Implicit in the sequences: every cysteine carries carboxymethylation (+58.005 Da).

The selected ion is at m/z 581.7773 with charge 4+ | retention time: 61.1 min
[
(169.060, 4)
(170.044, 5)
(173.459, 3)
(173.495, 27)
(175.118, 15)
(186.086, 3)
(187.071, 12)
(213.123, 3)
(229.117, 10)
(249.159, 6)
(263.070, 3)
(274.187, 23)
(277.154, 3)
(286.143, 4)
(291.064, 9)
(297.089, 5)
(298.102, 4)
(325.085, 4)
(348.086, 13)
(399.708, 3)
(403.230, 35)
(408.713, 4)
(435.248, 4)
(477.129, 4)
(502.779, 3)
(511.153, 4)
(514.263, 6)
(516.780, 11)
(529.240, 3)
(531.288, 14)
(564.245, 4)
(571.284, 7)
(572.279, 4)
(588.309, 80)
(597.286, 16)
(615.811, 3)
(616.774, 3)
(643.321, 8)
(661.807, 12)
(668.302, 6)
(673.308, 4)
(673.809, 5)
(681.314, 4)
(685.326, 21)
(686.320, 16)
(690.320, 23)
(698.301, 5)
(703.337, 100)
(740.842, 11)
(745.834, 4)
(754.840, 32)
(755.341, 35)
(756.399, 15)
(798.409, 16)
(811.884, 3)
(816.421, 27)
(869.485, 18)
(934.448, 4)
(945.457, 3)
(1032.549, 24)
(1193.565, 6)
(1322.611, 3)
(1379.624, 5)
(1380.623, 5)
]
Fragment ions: y1 at 175.118, y2 at 274.187, y3 at 403.230, y4 at 531.288, y5 at 588.309, y6 at 703.337, y7 at 816.421, y7^2 at 408.713, y8 at 945.457, b5 at 643.321, b6 at 756.399, b7 at 869.485, b7^2 at 435.248, b8 at 1032.549, b8^2 at 516.780, b9 at 1193.565, b9^2 at 597.286, b10 at 1322.611, b10^2 at 661.807, b11 at 1379.624, b11^2 at 690.320, b12^2 at 754.840, y4-NH3 at 514.263, y5-NH3 at 571.284, y5-NH3^2 at 286.143, y6-H2O at 685.326, y7-H2O at 798.409, y7-H2O^2 at 399.708, b11-H2O^2 at 681.314, b12-H2O^2 at 745.834, int. EG-H2O at 169.060, int. GQ at 186.086, int. EG at 187.071, int. LD at 229.117, int. YI-CO at 249.159, int. CE-CO at 263.070, int. YI at 277.154, int. CE at 291.064, int. YC-CO at 297.089, int. YC at 325.085, int. CEG at 348.086, int. CEGE at 477.129, int. YCEG at 511.153, int. DHYI at 529.240, b12^2 isotope at 755.341, b11 isotope at 1380.623
ID: VKDHYILYCEGELDGQEVR (prob. 0.99)
Elemental formula: C101H154N26O35S
Calculated monoisotopic mass: 2323.0791 Da
Explained intensity: 85%
Measured neutral mass: 2323.080 Da
Order not fixed by the main ion series: V1-Y5

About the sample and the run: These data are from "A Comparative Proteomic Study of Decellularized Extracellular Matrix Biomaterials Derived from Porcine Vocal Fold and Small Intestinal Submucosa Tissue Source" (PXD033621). This sample is of Sus scrofa origin. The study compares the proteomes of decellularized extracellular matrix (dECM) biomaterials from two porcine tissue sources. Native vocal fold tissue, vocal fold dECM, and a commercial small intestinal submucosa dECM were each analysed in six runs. Sample conditions: material: vocal fold; treatment: native (not decellularized). Enzymatic digestion was performed using trypsin. Instrument | Orbitrap Fusion.